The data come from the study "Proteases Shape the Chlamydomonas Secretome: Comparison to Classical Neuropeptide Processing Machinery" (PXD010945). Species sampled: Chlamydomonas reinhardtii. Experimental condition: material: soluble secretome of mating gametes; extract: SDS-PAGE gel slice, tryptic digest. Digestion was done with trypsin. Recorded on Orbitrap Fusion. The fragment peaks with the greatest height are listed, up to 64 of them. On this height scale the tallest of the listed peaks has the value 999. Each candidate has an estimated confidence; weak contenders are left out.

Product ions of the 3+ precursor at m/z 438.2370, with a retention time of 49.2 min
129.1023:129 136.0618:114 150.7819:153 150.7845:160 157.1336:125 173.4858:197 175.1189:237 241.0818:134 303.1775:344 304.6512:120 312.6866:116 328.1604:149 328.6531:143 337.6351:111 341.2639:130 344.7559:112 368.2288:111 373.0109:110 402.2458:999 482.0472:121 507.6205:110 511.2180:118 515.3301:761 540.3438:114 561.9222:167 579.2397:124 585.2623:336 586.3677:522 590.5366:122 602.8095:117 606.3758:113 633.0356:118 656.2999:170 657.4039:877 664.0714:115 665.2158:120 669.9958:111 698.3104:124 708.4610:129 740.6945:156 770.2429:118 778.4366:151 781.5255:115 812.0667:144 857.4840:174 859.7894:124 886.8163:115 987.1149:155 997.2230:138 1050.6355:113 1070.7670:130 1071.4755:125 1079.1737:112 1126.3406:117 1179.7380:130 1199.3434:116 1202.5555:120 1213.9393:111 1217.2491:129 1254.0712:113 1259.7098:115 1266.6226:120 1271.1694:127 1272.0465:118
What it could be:
1) AQGAQEAAAIVQR	very strong
PTMs: none
Calculated mass: 1311.6895 Da
Share of listed intensity explained: 40%
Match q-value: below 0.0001
Source protein: Uncharacterized protein (CHLRE_07g331750v5, A8IGZ3)
Organism: Chlamydomonas reinhardtii
Precursor neutral mass: 1311.689 Da
Residues whose order the peaks leave open: A1-A4
Peak labels: y(1)+ at 175.1189; y(2)+ at 303.1775; y(3)+ at 402.2458; y(4)+ at 515.3301; y(5)+ at 586.3677; y(6)+ at 657.4039; y(8)+ at 857.4840; b(4)+ at 328.1604; b(6)+ at 585.2623; b(7)+ at 656.2999